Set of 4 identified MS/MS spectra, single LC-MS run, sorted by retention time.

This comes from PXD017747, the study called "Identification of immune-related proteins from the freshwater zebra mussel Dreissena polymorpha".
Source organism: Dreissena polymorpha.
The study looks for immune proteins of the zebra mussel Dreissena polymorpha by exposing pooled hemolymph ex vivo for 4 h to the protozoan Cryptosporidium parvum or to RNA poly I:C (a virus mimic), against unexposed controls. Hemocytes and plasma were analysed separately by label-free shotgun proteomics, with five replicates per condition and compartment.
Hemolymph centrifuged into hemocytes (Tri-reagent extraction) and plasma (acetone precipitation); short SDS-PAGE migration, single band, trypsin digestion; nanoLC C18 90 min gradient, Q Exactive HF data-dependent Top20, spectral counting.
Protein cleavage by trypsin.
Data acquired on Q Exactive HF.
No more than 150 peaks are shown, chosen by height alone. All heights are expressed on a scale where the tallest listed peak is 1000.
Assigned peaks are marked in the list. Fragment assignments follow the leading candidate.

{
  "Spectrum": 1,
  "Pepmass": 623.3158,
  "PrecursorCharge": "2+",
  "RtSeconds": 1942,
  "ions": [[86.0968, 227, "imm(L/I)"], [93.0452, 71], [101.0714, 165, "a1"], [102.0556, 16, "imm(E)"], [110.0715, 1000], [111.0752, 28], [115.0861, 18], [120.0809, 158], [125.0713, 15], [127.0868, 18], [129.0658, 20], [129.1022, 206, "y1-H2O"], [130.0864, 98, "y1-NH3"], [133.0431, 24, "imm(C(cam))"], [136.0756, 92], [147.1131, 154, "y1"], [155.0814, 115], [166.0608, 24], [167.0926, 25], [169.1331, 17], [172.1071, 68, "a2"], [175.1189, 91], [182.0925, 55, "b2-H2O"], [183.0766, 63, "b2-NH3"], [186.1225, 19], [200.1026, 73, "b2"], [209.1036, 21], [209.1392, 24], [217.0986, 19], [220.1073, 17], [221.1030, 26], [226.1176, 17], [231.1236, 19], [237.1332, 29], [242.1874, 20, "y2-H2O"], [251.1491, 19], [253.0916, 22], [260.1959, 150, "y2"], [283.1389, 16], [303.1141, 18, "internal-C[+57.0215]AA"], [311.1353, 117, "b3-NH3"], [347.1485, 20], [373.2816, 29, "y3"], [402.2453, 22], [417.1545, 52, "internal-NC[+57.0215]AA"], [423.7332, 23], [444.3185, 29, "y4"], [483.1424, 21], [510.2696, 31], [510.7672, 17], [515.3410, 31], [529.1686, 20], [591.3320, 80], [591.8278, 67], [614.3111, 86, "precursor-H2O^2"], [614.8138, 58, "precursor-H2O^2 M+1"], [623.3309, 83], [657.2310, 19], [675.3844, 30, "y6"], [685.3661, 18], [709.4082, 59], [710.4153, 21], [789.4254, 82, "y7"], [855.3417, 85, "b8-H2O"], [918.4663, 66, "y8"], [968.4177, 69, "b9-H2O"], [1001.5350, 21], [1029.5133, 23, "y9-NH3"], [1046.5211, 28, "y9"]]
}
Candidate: QAQENC[+57.0215]AAILK
ID confidence: confident, 99%
Modified residues: carbamidomethylation on C6 | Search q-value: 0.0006

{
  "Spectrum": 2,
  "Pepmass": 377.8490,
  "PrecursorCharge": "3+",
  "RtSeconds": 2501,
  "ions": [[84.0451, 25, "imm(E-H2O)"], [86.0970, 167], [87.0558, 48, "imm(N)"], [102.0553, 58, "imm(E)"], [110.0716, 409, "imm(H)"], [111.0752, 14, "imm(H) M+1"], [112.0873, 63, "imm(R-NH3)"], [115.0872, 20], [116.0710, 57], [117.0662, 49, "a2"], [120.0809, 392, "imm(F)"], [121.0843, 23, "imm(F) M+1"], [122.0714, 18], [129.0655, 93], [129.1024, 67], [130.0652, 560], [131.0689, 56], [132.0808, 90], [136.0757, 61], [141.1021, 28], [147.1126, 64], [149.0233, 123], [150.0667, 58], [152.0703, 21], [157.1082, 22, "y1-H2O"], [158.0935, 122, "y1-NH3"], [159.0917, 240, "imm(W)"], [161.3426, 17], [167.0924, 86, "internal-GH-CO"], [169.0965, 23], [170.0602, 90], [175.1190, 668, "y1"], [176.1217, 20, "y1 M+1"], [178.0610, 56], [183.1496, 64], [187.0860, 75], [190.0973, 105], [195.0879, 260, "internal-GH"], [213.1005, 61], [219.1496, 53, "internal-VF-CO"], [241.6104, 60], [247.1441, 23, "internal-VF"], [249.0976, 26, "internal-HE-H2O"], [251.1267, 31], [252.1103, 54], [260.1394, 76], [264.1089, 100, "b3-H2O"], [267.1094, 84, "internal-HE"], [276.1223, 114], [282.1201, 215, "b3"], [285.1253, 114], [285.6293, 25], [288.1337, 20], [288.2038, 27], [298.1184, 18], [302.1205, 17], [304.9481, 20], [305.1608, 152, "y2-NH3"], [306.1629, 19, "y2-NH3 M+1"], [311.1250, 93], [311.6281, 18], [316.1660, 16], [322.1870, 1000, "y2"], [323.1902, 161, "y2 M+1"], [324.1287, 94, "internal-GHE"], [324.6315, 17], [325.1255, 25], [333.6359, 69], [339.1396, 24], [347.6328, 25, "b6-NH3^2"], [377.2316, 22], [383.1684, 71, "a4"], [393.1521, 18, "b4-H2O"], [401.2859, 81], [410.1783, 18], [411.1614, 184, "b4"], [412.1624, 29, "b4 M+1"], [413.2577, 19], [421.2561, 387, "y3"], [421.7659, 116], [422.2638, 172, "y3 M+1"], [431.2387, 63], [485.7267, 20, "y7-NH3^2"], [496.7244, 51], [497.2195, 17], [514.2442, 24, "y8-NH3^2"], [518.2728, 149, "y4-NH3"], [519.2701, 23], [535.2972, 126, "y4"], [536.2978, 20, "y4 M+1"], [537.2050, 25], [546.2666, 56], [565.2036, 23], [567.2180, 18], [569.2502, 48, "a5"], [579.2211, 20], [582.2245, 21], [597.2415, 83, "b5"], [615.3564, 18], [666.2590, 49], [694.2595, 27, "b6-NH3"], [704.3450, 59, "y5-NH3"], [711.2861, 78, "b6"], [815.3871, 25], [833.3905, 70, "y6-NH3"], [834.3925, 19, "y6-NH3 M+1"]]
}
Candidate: SGHEWNVFR
ID confidence: confident, 99%
Modified residues: none | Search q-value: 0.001

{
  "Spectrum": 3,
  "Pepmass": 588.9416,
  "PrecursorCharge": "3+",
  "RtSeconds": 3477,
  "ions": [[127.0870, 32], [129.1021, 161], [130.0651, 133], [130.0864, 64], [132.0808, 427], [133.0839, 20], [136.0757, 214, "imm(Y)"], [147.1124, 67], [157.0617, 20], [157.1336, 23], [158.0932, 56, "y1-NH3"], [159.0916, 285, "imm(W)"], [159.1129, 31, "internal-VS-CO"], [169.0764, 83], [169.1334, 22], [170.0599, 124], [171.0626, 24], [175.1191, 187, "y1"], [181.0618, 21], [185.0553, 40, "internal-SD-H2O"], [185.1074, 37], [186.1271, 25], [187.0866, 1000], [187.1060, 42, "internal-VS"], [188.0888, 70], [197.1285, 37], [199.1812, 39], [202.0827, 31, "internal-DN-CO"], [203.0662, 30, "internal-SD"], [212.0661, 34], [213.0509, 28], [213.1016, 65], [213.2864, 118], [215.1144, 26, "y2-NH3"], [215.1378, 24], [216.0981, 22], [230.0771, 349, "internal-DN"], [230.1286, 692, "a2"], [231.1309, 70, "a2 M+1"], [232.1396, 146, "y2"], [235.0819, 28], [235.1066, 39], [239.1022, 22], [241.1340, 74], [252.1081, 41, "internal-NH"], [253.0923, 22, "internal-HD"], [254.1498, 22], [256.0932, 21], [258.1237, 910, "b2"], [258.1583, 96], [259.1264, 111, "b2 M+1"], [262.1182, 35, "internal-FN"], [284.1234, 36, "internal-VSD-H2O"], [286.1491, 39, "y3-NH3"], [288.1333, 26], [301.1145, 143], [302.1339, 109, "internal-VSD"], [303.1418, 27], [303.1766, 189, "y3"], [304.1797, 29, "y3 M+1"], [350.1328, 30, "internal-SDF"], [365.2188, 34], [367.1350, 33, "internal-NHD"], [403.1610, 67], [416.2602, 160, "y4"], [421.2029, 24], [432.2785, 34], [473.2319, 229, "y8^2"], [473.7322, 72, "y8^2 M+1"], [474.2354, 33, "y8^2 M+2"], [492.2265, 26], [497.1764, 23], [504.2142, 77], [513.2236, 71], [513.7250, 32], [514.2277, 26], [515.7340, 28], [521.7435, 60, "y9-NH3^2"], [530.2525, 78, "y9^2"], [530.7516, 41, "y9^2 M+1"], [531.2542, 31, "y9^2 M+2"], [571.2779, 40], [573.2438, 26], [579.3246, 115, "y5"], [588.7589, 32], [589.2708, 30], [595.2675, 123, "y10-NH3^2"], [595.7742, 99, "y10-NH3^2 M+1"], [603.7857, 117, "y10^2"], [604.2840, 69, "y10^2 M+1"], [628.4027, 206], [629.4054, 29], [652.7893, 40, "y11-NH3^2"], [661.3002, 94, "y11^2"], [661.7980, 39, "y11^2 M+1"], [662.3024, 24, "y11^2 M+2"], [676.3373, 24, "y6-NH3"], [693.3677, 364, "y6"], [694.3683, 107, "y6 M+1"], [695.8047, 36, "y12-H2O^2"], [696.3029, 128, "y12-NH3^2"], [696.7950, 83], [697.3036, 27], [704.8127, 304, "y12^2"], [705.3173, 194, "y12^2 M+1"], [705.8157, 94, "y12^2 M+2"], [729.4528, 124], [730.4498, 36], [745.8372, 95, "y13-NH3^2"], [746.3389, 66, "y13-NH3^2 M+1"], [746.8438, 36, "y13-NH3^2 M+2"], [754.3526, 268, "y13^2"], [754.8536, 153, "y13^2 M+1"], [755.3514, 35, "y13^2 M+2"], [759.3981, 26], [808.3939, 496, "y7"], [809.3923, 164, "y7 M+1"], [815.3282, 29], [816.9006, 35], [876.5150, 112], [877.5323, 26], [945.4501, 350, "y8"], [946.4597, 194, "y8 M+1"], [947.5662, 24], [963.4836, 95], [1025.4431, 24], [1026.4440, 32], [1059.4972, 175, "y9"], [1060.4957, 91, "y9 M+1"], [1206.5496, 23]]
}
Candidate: AWVSDFNHDNYLAGR
ID confidence: confident, 99%
Modified residues: none | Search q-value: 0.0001

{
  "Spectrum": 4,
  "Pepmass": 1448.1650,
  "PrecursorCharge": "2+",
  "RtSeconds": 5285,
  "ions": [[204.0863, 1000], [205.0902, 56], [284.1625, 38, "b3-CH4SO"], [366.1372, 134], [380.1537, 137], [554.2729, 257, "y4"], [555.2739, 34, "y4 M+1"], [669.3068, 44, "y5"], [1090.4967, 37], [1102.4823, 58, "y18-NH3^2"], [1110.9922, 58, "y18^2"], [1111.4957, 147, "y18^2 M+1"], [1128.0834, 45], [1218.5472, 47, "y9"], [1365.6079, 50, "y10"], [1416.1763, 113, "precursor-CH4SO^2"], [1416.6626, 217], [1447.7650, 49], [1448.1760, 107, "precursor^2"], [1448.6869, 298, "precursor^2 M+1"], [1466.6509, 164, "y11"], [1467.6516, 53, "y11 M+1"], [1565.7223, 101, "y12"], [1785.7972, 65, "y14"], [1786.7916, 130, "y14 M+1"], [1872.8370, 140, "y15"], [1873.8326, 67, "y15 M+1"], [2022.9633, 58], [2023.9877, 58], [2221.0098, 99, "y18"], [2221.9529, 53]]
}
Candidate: IM[+15.9949]SIVDPNHSGYVTFEC[+57.0215]FLDFMTR
ID confidence: fairly confident, 90%
Modified residues: oxidation on M2 and carbamidomethylation on C17 | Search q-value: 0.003